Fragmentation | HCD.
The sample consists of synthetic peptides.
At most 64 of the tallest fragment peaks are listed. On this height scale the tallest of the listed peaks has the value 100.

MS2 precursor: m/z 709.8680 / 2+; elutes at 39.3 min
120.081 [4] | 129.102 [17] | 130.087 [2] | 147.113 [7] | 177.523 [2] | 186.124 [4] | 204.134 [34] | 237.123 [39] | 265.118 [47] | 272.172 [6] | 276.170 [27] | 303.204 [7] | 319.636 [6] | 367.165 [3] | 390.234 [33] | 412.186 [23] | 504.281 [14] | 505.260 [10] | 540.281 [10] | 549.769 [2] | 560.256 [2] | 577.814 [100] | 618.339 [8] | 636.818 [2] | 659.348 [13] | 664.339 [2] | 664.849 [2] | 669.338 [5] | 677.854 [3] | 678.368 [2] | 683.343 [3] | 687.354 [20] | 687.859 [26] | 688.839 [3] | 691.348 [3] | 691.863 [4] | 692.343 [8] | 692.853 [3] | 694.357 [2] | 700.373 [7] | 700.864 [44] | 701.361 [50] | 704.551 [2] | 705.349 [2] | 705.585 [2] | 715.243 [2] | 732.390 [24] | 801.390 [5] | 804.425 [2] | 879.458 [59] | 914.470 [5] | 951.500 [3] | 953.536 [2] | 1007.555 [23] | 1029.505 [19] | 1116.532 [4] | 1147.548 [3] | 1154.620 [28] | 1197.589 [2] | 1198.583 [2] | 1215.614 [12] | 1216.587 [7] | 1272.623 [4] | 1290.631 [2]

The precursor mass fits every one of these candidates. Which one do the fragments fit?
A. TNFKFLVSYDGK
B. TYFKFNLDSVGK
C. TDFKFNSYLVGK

TYFKFNLDSVGK, option B. Matching b and y ions: 6 for A, 24 for B and 8 for C.

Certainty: 99%
Fragment ions: 577.814 -> y10^2, 879.458 -> y8, 701.361 -> precursor-17^2, 265.118 -> b2, 700.864 -> precursor-18^2, 237.123 -> a2, 204.134 -> y2, 390.234 -> y4, 1154.620 -> y10, 276.170 -> internal-FK, 732.390 -> y7, 1007.555 -> y9, 412.186 -> b3, 687.354 -> b5, 1029.505 -> b8, 129.102 -> y1-18, 504.281 -> y9^2, 659.348 -> y11^2, 1215.614 -> b10, 540.281 -> b4, 505.260 -> y5, 618.339 -> y6, 303.204 -> y3, 147.113 -> y1, 914.470 -> b7, 669.338 -> b5-18, 801.390 -> b6, 186.124 -> y2-18, 1272.623 -> b11, 1116.532 -> b9, 120.081 -> Imm-F, 1198.583 -> b10-17, 1197.589 -> b10-18, 549.769 -> b9-18^2, 130.087 -> y1-17, 636.818 -> b11^2